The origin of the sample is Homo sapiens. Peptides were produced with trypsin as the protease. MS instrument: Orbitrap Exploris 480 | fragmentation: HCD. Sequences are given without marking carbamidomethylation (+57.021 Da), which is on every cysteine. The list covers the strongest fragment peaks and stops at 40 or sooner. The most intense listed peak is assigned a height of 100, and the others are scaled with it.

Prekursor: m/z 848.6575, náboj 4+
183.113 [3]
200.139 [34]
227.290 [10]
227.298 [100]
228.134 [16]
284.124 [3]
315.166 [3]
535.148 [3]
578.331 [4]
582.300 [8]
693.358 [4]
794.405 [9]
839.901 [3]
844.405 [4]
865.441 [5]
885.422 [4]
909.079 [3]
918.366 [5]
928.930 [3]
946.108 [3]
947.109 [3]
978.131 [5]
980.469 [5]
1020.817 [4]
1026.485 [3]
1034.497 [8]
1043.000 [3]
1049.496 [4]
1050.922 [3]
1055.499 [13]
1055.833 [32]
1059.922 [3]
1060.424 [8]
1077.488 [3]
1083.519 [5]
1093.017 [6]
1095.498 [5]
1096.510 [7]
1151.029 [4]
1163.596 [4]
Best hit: NLSQILSDREEIAHNM(+15.99)QSTLDDATDAW(+3.99)GIK
Certainty: 35%
Could also be: other, 65%
Observed mass: 3390.601 Da
Identified fragments: 578.33 y_5 | 693.36 y_6 | 794.41 y_7 | 865.44 y_8 | 980.47 y_9 | 1095.50 y_10 | 946.11 y_25+++ | 1026.49 y_27+++ | 1055.50 y_28+++ | 228.13 b_2 | 315.17 b_3 | 1077.49 y_10-H2O | 1083.52 b_19-H2O++ | 200.14 a_2 | 844.41 p-NH3++++ | 1055.83 y_28+++ isotope | 1096.51 y_10 isotope